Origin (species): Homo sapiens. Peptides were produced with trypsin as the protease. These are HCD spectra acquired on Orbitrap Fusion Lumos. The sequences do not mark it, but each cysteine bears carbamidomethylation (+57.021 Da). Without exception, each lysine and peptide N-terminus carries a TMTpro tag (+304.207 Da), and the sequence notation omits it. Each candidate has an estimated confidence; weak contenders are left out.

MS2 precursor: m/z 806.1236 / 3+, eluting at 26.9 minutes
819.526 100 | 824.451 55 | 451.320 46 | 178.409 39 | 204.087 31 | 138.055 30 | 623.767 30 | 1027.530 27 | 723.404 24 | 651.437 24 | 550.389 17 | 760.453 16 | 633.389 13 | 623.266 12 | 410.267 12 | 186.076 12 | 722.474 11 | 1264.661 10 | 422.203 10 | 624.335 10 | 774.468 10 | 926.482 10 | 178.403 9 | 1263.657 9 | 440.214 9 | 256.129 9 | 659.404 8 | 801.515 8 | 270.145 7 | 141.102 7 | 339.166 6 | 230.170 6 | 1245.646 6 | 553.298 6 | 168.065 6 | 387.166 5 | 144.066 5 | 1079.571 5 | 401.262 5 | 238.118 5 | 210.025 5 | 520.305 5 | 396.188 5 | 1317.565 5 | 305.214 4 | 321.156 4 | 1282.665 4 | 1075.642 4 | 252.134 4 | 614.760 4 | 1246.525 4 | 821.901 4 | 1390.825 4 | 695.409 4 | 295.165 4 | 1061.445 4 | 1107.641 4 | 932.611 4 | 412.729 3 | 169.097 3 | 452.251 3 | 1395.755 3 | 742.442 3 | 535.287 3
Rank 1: no confident match